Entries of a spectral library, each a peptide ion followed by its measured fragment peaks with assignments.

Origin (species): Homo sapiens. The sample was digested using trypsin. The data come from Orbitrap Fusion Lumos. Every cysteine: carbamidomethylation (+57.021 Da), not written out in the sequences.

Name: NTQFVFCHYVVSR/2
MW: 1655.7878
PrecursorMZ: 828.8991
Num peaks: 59
136.076 5 imm Y
143.081 5
143.939 3
147.112 4
171.076 4
171.113 3
175.118 7 y1
186.123 9
188.103 8 a2
198.086 8 b2-H2O
216.097 13 b2
219.150 4
226.155 3
230.113 6 int. TQ
237.133 3
248.138 4 int. QF-CO
262.150 14 y2
276.135 8 int. QF
286.856 3
326.145 13 b3-H2O
327.130 6 b3-NH3
344.155 19 b3
361.151 4
361.220 10 y3
377.180 6 int. TQF
409.172 4
446.206 4
460.287 11 y4
474.195 5 b4-NH3
491.225 19 b4
534.260 9 y8++
546.905 5
563.294 4
623.347 17 y5
624.359 5
678.331 5
707.305 5
712.346 5 y11-H2O++
712.846 18 y11-NH3++
744.371 6
760.411 20 y6
771.886 8 y12++
811.881 4
820.399 12 precursor-NH3++
904.474 7
911.449 5
920.440 37 y7
1054.420 7
1055.453 4
1067.509 100 y8
1077.481 4
1166.578 51 y9
1266.978 4
1289.618 9
1296.600 7 b10
1313.646 53 y10
1424.686 6 y11-NH3
1441.705 14 y11
1442.662 14
P(correct): 99%